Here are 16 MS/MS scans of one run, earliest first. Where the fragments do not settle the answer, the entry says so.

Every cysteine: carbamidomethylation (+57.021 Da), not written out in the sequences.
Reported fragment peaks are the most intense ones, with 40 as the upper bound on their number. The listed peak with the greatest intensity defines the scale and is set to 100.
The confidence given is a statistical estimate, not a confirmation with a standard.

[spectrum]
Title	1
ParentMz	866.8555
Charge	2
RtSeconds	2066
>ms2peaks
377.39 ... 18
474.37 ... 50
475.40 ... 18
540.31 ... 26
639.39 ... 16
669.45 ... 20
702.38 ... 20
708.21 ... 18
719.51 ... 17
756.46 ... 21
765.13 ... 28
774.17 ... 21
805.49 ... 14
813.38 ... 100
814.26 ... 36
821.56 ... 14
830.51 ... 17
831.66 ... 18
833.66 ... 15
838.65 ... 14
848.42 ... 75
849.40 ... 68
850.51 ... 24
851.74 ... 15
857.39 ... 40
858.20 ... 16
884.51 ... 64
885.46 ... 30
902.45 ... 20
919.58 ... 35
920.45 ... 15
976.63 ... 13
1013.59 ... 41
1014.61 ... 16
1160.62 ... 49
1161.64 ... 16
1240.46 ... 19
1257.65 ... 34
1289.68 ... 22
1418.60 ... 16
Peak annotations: 377.39 = y3+ | 540.31 = y4+ | 669.45 = y5+ | 756.46 = y6+ | 813.38 = y7+ | 884.51 = y8+ | 1013.59 = y9+ | 1160.62 = y10+ | 1289.68 = y11+ | 1418.60 = y12+ | 774.17 = y13++ | 719.51 = b6+ | 848.42 = b7+ | 919.58 = b8+ | 976.63 = b9+ | 765.13 = y13-H2O++ | 702.38 = b6-NH3+ | 830.51 = b7-H2O+ | 902.45 = b8-NH3+ | 857.39 = precursor-H2O++ | 814.26 = y7+ M+1 | 885.46 = y8+ M+1 | 920.45 = b8+ M+1 | 1014.61 = y9+ M+1 | 1161.64 = y10+ M+1
Hits:
1. ANQEEFEAGSEYSDR via the M+1 peak (90%)
2. AN[Deamidated]QEEFEAGSEYSDR (5%)
Either deamidation, or the instrument picked a heavier isotope.

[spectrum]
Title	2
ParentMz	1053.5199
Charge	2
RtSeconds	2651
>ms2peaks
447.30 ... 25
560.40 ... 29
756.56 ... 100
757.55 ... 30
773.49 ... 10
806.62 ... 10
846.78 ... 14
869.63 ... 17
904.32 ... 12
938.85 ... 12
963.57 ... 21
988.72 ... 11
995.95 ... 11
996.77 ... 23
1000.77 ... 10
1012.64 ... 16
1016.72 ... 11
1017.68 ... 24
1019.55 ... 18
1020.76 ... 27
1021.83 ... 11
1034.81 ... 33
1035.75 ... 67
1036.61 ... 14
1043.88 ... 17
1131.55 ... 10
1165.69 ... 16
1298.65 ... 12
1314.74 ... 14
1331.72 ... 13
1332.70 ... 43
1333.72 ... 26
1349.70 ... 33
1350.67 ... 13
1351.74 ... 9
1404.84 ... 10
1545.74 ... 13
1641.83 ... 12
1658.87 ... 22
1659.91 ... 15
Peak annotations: 447.30 = y4+ | 560.40 = y5+ | 756.56 = y7+ | 869.63 = y8+ | 1016.72 = y9+ | 1131.55 = y10+ | 1332.70 = y12+ | 773.49 = b8+ | 1349.70 = b13+ | 1545.74 = b15+ | 1658.87 = b16+ | 1314.74 = y12-H2O+ | 1331.72 = b13-H2O+ | 1641.83 = b16-NH3+ | 757.55 = y7+ M+1 | 1333.72 = y12+ M+1 | 1350.67 = b13+ M+1 | 1659.91 = b16+ M+1
Hits:
1. VTQATSNASNDM[Oxidation]LPVITGNR via the M+1 peak (85%)

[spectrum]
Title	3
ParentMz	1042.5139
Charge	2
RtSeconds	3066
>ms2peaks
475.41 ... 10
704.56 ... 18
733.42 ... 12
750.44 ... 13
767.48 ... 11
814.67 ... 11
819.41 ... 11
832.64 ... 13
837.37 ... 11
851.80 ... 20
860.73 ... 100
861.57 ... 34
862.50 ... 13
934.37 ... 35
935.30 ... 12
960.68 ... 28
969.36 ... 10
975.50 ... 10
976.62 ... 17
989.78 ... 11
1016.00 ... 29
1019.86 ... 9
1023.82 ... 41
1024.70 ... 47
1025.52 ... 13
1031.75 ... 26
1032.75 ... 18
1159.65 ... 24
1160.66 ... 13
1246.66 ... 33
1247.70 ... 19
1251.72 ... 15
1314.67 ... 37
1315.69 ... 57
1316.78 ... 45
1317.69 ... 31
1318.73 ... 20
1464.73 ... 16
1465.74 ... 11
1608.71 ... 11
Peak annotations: 475.41 = y4+ | 704.56 = y6+ | 832.64 = y7+ | 960.68 = y8+ | 1031.75 = y9+ | 1159.65 = y11+ | 1246.66 = y12+ | 1464.73 = y14+ | 860.73 = y17++ | 934.37 = y18++ | 837.37 = b8+ | 1251.72 = b13+ | 1608.71 = b16+ | 814.67 = y7-H2O+ | 851.80 = y17-H2O++ | 819.41 = b8-H2O+ | 1032.75 = y9+ M+1 | 1160.66 = y11+ M+1 | 1247.70 = y12+ M+1 | 1465.74 = y14+ M+1
Hits:
1. DTFPSAFASGAAQQTQTQVK via the M+1 peak (99%)

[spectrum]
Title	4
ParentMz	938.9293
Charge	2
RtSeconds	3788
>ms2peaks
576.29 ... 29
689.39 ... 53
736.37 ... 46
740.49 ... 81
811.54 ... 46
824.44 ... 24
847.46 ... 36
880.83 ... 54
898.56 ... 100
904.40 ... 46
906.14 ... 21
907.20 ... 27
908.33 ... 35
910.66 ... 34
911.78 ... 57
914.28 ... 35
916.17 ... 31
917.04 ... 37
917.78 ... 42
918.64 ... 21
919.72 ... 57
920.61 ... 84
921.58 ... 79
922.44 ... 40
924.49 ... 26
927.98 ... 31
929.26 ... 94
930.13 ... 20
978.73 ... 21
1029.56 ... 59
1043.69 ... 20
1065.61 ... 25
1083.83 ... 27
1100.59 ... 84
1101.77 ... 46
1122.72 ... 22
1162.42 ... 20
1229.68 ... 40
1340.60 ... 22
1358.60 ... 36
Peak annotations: 740.49 = y6+ | 811.54 = y7+ | 898.56 = y8+ | 1029.56 = y9+ | 1100.59 = y10+ | 1229.68 = y11+ | 1358.60 = y12+ | 824.44 = y15++ | 847.46 = b8+ | 1065.61 = b10+ | 929.26 = precursor-H2O++ | 1101.77 = y10+ M+1
Hits:
1. DISAMEEAMSASLQQHK via the M+1 peak (99%)

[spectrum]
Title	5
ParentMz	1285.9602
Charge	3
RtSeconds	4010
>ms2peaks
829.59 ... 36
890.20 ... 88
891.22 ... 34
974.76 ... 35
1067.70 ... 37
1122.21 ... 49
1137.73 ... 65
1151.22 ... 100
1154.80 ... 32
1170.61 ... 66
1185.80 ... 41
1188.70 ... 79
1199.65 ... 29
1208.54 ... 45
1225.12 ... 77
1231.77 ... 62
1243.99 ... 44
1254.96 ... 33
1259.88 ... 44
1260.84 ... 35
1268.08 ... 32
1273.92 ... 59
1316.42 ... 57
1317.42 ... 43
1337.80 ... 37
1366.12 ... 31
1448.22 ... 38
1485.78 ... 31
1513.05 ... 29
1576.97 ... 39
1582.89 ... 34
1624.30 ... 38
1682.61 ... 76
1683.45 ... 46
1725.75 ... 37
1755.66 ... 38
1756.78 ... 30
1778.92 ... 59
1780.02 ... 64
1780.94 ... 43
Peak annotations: 829.59 = y7+ | 1067.70 = y9+ | 1154.80 = y10+ | 1582.89 = y13+ | 1778.92 = y15+ | 890.20 = y15++ | 1366.12 = y23++ | 1682.61 = y28++ | 1122.21 = y28+++ | 1725.75 = y29++ | 1151.22 = y29+++ | 1188.70 = y30+++ | 1231.77 = y31+++ | 1337.80 = b11+ | 974.76 = b16++ | 1624.30 = b27++ | 1755.66 = b29++ | 1208.54 = b30+++ | 1137.73 = b19++ or b28+++ | 1780.02 = y15+ M+1
Hits:
1. YEISPDKEYVLFSYN[Deamidated]VEPVYQHSHTGYYVLSK (45%)
2. YEISPDKEYVLFSYNVEPVYQHSHTGYYVLSK via the M+1 peak (5%)
Either deamidation, or the instrument picked a heavier isotope.

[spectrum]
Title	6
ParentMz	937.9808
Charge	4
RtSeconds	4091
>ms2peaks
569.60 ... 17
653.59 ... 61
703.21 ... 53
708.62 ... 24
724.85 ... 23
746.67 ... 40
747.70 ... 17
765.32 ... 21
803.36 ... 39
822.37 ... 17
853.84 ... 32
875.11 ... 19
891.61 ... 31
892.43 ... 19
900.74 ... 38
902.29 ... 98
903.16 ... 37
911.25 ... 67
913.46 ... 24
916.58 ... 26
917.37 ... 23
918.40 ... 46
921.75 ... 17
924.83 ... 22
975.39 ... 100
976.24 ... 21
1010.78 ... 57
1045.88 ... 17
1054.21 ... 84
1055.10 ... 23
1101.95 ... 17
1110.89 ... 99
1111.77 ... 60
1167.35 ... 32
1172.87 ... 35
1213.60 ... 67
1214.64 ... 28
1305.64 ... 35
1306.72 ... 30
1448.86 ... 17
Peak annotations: 975.39 = y19++ | 1010.78 = y20++ | 921.75 = y28+++ | 708.62 = b16++ | 765.32 = b17++ | 900.74 = b20++ | 1172.87 = b26++ | 891.61 = b20-H2O++
Hits:
1. TKGDTPASAASTGAAQIISAAGDTLSVPAPAVQ[Deamidated]HEDTIK (35%)
2. TKGDTPASAASTGAAQIISAAGDTLSVPAPAVQHEDTIK via the M+1 peak (25%)
3. TKGDTPASAASTGAAQ[Deamidated]IISAAGDTLSVPAPAVQHEDTIK (10%)

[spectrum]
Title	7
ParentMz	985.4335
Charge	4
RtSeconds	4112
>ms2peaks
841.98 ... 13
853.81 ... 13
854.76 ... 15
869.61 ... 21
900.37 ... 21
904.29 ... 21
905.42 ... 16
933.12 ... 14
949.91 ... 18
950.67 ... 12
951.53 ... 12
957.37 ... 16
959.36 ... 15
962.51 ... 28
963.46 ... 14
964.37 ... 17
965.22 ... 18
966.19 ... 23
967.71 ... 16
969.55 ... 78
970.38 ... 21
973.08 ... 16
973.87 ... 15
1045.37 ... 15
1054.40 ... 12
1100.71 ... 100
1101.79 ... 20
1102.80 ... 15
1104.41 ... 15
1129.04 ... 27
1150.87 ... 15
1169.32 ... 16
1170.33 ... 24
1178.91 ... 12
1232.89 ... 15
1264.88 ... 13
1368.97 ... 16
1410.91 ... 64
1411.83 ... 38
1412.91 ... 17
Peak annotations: none made
Hits: unknown

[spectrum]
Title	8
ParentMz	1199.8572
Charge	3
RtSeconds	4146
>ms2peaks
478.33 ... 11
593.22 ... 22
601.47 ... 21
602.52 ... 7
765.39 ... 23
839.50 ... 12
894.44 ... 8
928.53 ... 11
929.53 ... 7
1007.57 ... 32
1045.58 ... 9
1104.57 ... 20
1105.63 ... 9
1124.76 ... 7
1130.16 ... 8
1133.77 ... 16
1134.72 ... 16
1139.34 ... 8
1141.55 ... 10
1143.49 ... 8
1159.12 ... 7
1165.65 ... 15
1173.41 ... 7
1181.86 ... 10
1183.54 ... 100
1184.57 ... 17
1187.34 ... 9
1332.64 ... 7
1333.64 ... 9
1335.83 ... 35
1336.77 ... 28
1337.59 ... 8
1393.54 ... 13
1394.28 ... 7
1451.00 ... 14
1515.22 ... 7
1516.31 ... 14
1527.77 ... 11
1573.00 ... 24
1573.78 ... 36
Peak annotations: 478.33 = y4+ | 593.22 = y5+ | 765.39 = y7+ | 894.44 = y8+ | 1007.57 = y9+ | 1104.57 = y10+ | 601.47 = y11++ | 1332.64 = y12+ | 1187.34 = y22++ | 1335.83 = y25++ | 1393.54 = y26++ | 1451.00 = y27++ | 1515.22 = y28++ | 1573.00 = y29++ | 928.53 = b9+ | 1133.77 = b22++ | 1183.54 = y11-H2O+ | 1573.78 = y14-NH3+ | 1124.76 = b22-H2O++ | 929.53 = b9+ M+1 | 1105.63 = y10+ M+1
Hits:
1. LGLGIDEDDPTVDDTSAAVTEEMPPLEGDDDTSR with a sodium ion in place of a proton (+21.982 Da) (unlocalised) (40%)

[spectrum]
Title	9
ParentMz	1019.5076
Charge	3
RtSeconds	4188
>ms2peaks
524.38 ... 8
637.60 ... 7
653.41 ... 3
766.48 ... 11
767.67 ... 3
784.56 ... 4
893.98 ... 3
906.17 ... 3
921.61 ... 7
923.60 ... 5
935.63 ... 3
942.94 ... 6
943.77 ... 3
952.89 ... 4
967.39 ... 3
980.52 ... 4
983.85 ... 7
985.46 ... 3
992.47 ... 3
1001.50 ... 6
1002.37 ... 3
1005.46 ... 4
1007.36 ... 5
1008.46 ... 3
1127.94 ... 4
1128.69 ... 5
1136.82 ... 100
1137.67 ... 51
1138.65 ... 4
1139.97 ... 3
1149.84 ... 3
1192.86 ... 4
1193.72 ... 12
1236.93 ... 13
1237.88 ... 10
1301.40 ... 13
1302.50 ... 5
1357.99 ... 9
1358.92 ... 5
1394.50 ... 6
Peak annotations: 1005.46 = y9+ | 923.60 = y17++ | 980.52 = y18++ | 1136.82 = y21++ | 1193.72 = y22++ | 1236.93 = y23++ | 1301.40 = y24++ | 1357.99 = y25++ | 784.56 = b7+ | 653.41 = b6-H2O+ | 766.48 = b7-H2O+ | 767.67 = b7-H2O+ M+1
Hits:
1. DIILESIPTDNPGAHSN[Deamidated]LYILTGHQSSY (80%)
2. DIILESIPTDN[Deamidated]PGAHSNLYILTGHQSSY (5%)

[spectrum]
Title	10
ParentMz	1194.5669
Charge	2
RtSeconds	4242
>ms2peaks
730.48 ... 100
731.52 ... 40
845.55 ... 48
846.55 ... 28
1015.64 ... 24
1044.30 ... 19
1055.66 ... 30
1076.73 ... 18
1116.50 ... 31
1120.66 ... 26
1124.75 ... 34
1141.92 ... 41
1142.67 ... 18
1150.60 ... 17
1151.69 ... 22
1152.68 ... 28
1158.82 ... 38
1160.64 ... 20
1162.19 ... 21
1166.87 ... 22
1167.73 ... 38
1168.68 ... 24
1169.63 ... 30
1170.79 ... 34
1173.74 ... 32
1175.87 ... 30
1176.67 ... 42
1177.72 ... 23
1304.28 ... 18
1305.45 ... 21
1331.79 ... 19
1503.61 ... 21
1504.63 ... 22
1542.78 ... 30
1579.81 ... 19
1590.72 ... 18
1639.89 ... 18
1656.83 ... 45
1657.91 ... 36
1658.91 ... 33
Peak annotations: 730.48 = y6+ | 845.55 = y7+ | 1015.64 = y9+ | 1116.50 = y10+ | 1331.79 = y12+ | 1590.72 = y15+ | 1044.30 = y19++ | 1055.66 = b9+ | 1142.67 = b10+ | 1656.83 = b15+ | 1639.89 = b15-NH3+ | 731.52 = y6+ M+1 | 846.55 = y7+ M+1 | 1657.91 = b15+ M+1
Hits:
1. LWVSYFSGDSQTGLDPDLETR via the M+2 peak (90%)

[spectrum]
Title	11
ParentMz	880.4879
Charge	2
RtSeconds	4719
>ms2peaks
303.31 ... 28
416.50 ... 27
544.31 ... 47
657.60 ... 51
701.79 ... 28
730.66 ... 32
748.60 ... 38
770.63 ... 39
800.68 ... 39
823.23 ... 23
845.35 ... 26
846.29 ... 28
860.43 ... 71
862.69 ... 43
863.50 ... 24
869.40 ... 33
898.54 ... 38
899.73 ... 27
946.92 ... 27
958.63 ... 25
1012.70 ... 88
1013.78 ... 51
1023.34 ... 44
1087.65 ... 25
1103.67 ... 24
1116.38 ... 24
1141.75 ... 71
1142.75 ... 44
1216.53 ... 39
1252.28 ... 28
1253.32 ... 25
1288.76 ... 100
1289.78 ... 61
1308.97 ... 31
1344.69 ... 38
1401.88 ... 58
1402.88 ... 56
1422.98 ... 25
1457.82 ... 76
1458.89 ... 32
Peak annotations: 303.31 = y3+ | 416.50 = y4+ | 544.31 = y5+ | 657.60 = y6+ | 770.63 = y7+ | 898.54 = y8+ | 1012.70 = y9+ | 1141.75 = y10+ | 1288.76 = y11+ | 1401.88 = y12+ | 701.79 = y12++ | 823.23 = y15++ | 748.60 = b7+ | 862.69 = b8+ | 1103.67 = b10+ | 1216.53 = b11+ | 1344.69 = b12+ | 1457.82 = b13+ | 845.35 = b8-NH3+ | 863.50 = b8+ M+1 | 899.73 = y8+ M+1 | 1013.78 = y9+ M+1 | 1142.75 = y10+ M+1 | 1289.78 = y11+ M+1 | 1402.88 = y12+ M+1 | 1458.89 = b13+ M+1
Hits:
1. N[Deamidated]SGVLFENQLLQIGVK (75%)
2. NSGVLFEN[Deamidated]QLLQIGVK (15%)
The peaks do not settle the modification site.

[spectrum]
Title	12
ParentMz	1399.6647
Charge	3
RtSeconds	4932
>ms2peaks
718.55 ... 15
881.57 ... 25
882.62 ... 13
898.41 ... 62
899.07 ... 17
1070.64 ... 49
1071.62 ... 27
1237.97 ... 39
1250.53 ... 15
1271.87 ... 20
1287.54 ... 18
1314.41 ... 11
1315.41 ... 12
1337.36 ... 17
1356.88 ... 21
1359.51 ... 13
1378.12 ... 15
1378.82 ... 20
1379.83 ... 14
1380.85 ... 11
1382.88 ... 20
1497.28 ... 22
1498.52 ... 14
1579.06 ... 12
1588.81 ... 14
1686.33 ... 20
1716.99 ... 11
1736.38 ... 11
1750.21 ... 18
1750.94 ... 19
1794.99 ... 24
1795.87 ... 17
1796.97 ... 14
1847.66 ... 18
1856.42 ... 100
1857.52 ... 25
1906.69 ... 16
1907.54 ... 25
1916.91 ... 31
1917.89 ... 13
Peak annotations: 1794.99 = y16+ | 898.41 = y16++ | 1497.28 = y26++ | 1579.06 = y27++ | 1750.21 = y31++ | 1237.97 = y33+++ | 1906.69 = y34++ | 1250.53 = y22++ or b23++ | 1795.87 = y16+ M+1
Hits:
1. LGTITPDGADVYSYDEDDM[Oxidation]VLDPSLAEHLSHFGIDMLK via the M+1 peak (55%)

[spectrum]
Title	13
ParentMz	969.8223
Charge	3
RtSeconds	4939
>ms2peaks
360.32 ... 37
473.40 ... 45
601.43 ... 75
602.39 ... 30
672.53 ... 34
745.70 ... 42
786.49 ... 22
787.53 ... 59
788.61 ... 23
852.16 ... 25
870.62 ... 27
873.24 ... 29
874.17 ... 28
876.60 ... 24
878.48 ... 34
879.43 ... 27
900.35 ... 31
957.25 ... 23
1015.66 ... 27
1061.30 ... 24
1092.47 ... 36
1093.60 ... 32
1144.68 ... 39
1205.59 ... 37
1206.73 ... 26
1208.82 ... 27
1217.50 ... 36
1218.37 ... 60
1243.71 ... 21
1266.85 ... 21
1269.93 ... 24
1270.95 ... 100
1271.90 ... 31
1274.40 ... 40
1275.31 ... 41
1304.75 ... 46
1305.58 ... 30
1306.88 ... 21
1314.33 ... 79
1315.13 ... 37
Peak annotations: 360.32 = y3+ | 473.40 = y4+ | 601.43 = y6+ | 672.53 = y7+ | 787.53 = y8+ | 1015.66 = y10+ | 1144.68 = y11+ | 1243.71 = y12+ | 878.48 = b8+ | 1205.59 = b11+ | 1304.75 = b12+ | 745.70 = b14++ | 1217.50 = b24++ | 1274.40 = b25++ | 873.24 = b17-H2O++ | 1208.82 = b24-H2O++ | 602.39 = y6+ M+1 | 788.61 = y8+ M+1 | 1206.73 = b11+ M+1 | 1305.58 = b12+ M+1
Hits:
1. VAEFFQGVDVIVNASSVEDIDAGAIGQR via the M+1 peak (55%)
2. VAEFFQGVDVIVN[Deamidated]ASSVEDIDAGAIGQR (30%)
Either deamidation, or the instrument picked a heavier isotope.

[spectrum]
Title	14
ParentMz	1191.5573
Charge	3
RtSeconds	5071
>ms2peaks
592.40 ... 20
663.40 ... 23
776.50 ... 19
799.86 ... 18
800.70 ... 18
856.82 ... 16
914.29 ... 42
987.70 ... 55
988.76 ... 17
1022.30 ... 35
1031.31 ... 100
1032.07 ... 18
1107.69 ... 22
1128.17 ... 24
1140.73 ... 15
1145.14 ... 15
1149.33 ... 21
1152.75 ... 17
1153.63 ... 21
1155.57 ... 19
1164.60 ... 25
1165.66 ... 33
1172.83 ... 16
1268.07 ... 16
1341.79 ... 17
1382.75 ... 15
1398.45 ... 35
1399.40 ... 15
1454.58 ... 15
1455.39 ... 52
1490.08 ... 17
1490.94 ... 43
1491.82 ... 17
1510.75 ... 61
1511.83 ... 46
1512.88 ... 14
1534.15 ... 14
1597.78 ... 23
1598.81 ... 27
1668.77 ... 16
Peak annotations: 592.40 = y6+ | 663.40 = y7+ | 776.50 = y8+ | 1510.75 = y14+ | 1597.78 = y15+ | 1382.75 = b12+ | 1598.81 = b14+ | 856.82 = b15++ | 987.70 = b17++ | 1031.31 = b18++ | 1268.07 = b22++ | 1341.79 = b23++ | 1398.45 = b24++ | 1454.58 = b25++ | 1490.08 = b26++ | 1534.15 = b27++ | 1022.30 = b18-H2O++ | 799.86 = b14++ or y15++ | 914.29 = b16++ or y25+++ | 1511.83 = y14+ M+1
Hits:
1. HVTYLGCHSDLVTDLDFSPFDDFLLASGSADR via the M+2 peak (90%)

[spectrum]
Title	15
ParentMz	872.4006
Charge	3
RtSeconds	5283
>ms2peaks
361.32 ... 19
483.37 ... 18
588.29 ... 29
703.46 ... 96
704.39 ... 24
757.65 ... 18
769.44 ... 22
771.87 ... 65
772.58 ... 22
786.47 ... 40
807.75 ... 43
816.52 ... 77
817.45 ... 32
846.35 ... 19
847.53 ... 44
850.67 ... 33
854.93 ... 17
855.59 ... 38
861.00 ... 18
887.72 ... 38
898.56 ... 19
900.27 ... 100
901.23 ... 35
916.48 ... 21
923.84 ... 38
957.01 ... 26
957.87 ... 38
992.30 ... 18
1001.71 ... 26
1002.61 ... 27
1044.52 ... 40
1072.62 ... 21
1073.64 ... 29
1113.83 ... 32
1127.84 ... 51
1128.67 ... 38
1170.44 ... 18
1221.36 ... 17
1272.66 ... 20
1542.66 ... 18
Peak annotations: 361.32 = y3+ | 588.29 = y5+ | 703.46 = y6+ | 816.52 = y7+ | 887.72 = y8+ | 1002.61 = y9+ | 1073.64 = y10+ | 786.47 = y15++ | 850.67 = y16++ | 923.84 = y17++ | 1170.44 = y21++ | 769.44 = b6+ | 916.48 = b7+ | 1044.52 = b8+ | 1542.66 = b13+ | 771.87 = b13++ | 807.75 = b14++ | 900.27 = b16++ | 957.01 = b17++ | 1127.84 = b20++ | 1221.36 = b22++ | 898.56 = b7-H2O+ | 704.39 = y6+ M+1 | 817.45 = y7+ M+1
Hits:
1. IYDDDFFQNLDGVAN[Deamidated]ALDNIDAR (60%)
2. IYDDDFFQN[Deamidated]LDGVANALDNIDAR (30%)
The peaks do not settle the modification site.

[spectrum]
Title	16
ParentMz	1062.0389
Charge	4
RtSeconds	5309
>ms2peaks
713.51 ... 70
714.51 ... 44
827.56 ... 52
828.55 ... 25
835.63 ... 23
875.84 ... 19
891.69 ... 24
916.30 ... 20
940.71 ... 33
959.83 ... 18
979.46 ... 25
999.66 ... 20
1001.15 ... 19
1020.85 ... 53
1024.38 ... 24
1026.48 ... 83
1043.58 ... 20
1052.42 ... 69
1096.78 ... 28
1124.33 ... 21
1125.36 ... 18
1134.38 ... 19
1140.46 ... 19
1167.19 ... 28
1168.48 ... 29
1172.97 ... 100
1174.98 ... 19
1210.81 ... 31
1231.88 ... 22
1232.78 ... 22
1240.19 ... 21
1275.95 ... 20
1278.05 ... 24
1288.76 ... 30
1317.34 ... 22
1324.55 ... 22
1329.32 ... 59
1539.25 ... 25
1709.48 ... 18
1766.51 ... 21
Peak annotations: 713.51 = y6+ | 827.56 = y7+ | 940.71 = y8+ | 1168.48 = y10+ | 916.30 = y16++ | 959.83 = y17++ | 1024.38 = y18++ | 1124.33 = y20++ | 1288.76 = y23++ | 1140.46 = y32+++ | 1172.97 = y33+++ | 1210.81 = y34+++ | 891.69 = b18++ | 999.66 = b20++ | 1709.48 = b33++ | 1766.51 = b34++ | 1324.55 = y24++ or b26++ | 828.55 = y7+ M+1
Hits:
1. DLIADSNPM[Oxidation]VVANAVAALSEISESHPNSNLLDLNPQNINK via the M+1 peak (30%)
2. DLIADSNPM[Oxidation]VVANAVAALSEISESHPN[Deamidated]SNLLDLNPQNINK (25%)
3. DLIADSNPM[Oxidation]VVANAVAALSEISESHPNSN[Deamidated]LLDLNPQNINK (20%)
4. DLIADSN[Deamidated]PM[Oxidation]VVANAVAALSEISESHPNSNLLDLNPQNINK (5%)

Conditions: In terms of species, the sample is from Mus musculus. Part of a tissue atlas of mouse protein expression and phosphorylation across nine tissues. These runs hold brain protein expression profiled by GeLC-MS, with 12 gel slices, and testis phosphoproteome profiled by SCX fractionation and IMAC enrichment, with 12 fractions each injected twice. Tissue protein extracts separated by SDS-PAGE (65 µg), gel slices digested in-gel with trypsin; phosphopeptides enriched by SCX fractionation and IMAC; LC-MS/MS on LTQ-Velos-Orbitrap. Experimental condition: run type: fraction series; material: brain; extract: whole proteome, in-gel tryptic digest; fraction: 5. For digestion, trypsin was used. The fragments were produced by CID. Fragment masses are of low resolution, good to about 0.5 m/z.